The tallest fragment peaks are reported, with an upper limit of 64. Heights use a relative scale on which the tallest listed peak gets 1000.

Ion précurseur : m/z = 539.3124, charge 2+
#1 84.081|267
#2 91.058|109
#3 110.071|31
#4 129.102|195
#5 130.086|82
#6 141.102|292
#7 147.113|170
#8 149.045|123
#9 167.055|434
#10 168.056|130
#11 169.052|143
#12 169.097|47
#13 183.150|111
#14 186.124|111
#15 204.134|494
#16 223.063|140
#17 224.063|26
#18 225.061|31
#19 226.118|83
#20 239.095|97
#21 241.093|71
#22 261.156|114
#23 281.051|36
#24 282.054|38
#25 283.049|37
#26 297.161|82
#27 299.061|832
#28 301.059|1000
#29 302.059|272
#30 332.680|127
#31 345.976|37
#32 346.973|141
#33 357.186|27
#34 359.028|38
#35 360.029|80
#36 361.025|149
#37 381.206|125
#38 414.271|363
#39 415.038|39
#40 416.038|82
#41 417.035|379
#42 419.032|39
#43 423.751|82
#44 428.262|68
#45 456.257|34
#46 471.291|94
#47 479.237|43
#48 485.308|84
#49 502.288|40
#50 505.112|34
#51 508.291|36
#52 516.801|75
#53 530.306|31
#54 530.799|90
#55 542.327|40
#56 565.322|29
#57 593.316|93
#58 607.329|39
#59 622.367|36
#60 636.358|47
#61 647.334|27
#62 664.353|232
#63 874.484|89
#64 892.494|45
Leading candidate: K[+57.0215]GNVHAPIGK, 0.55; [+57.0215]-KGNVHAPIGK, 0.15
The site of the modification is ambiguous.
Neutral mass: 1076.610 Da
Explained peaks (first sequence):
#1 84.081|267 <imm. K-NH3>
#2 91.058|109 <?>
#3 110.071|31 <imm. H>
#4 129.102|195 <y1-H2O>
#5 130.086|82 <y1-NH3>
#6 141.102|292 <?>
#7 147.113|170 <y1>
#8 149.045|123 <?>
#9 167.055|434 <?>
#10 168.056|130 <?>
#11 169.052|143 <?>
#12 169.097|47 <?>
#13 183.150|111 <?>
#14 186.124|111 <y2-H2O>
#15 204.134|494 <y2>
#16 223.063|140 <?>
#17 224.063|26 <?>
#18 225.061|31 <?>
#19 226.118|83 <b2-NH3>
#20 239.095|97 <?>
#21 241.093|71 <?>
#22 261.156|114 <?>
#23 281.051|36 <?>
#24 282.054|38 <?>
#25 283.049|37 <?>
#26 297.161|82 <b5(2+)>
#27 299.061|832 <?>
#28 301.059|1000 <?>
#29 302.059|272 <?>
#30 332.680|127 <b6(2+)>
#31 345.976|37 <?>
#32 346.973|141 <?>
#33 357.186|27 <b3>
#34 359.028|38 <?>
#35 360.029|80 <?>
#36 361.025|149 <?>
#37 381.206|125 <b7(2+)>
#38 414.271|363 <y4>
#39 415.038|39 <?>
#40 416.038|82 <?>
#41 417.035|379 <?>
#42 419.032|39 <?>
#43 423.751|82 <?>
#44 428.262|68 <a4>
#45 456.257|34 <b4>
#46 471.291|94 <?>
#47 479.237|43 <?>
#48 485.308|84 <y5>
#49 502.288|40 <?>
#50 505.112|34 <?>
#51 508.291|36 <?>
#52 516.801|75 <?>
#53 530.306|31 <prec-H2O(2+)>
#54 530.799|90 <prec-NH3(2+)>
#55 542.327|40 <?>
#56 565.322|29 <a5>
#57 593.316|93 <b5>
#58 607.329|39 <?>
#59 622.367|36 <y6>
#60 636.358|47 <a6>
#61 647.334|27 <?>
#62 664.353|232 <b6>
#63 874.484|89 <b8>
#64 892.494|45 <y9>

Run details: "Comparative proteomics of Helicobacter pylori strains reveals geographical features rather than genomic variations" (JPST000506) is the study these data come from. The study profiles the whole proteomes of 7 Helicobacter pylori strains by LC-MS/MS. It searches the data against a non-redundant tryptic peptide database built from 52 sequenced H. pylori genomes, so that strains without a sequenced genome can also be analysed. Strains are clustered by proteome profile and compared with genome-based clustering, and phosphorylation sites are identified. Conditions of this sample: organism: Helicobacter pylori. Cleaved with trypsin.